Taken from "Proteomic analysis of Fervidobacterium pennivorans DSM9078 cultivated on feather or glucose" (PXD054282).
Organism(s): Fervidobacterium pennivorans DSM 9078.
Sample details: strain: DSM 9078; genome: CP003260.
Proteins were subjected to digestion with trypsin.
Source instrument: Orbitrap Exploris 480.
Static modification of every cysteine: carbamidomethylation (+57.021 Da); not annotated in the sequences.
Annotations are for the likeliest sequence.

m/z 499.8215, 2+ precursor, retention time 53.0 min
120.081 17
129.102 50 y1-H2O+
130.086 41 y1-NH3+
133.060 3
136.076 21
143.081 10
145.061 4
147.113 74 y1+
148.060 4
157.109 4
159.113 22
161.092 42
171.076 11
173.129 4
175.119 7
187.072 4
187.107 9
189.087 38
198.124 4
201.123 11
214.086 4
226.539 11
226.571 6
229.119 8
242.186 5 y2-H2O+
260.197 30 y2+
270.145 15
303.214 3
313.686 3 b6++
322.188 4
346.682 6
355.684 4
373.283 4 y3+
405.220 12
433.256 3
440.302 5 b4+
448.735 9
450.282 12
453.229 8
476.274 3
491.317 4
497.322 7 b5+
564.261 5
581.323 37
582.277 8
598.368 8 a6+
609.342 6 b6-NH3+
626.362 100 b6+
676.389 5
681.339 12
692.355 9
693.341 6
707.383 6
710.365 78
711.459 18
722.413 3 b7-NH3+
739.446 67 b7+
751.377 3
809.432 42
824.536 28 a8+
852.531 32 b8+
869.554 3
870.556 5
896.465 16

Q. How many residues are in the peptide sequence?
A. Its length is 9 residues.

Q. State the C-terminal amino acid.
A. The residue is lysine (K).

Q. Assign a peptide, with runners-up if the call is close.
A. RGLIGEILK
Posterior probability: 98%

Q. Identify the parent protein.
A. Nucleoside diphosphate kinase (ndk, H9UCK0), residues 15 to 23.